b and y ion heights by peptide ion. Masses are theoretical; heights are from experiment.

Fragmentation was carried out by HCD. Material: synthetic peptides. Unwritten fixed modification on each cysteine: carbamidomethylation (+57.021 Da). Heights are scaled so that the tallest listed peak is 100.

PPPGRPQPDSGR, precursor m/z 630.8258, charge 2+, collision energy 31
mz: 175.1190, int: 69 y1 / mz: 195.1128, int: 5 b2 / mz: 232.1404, int: 62 y2 / mz: 292.1656, int: 1 b3 / mz: 319.1725, int: 100 y3 / mz: 414.2298, int: 1 b8++ / mz: 456.7359, int: 1 y8++ / mz: 505.2881, int: 13 b5 / mz: 531.2521, int: 14 y5 / mz: 533.7731, int: 5 y10++ /
mz: 582.2994, int: 60 y11++ / mz: 659.3107, int: 1 y6 / mz: 730.3995, int: 5 b7 / mz: 756.3635, int: 16 y7 / mz: 942.4792, int: 70 b9 / mz: 1029.5112, int: 1 b10 / mz: 1086.5327, int: 8 b11

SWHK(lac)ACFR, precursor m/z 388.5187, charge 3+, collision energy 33
mz: 175.1190, int: 100 y1 / mz: 274.1186, int: 39 b2 / mz: 322.1874, int: 53 y2 / mz: 411.1775, int: 22 b3 / mz: 421.6843, int: 10 b6++ / mz: 611.2936, int: 6 b4

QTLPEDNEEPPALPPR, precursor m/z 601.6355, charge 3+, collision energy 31
mz: 175.1190, int: 29 y1 / mz: 185.1159, int: 8 y3++ / mz: 230.1135, int: 10 b2 / mz: 272.1717, int: 10 y2 / mz: 325.7029, int: 23 y6++ / mz: 343.1976, int: 8 b3 / mz: 369.2245, int: 22 y3 / mz: 374.2292, int: 100 y7++ / mz: 440.2504, int: 1 b4 / mz: 482.3085, int: 6 y4 /
mz: 553.3456, int: 8 y5 / mz: 569.2930, int: 3 b5 / mz: 617.8068, int: 1 y11++ / mz: 650.3984, int: 42 y6 / mz: 684.3199, int: 2 b6 / mz: 747.4512, int: 49 y7 / mz: 787.3965, int: 1 y14++ / mz: 798.3629, int: 3 b7 / mz: 876.4938, int: 6 y8 / mz: 927.4054, int: 3 b8 /
mz: 1005.5364, int: 1 y9 / mz: 1056.4480, int: 8 b9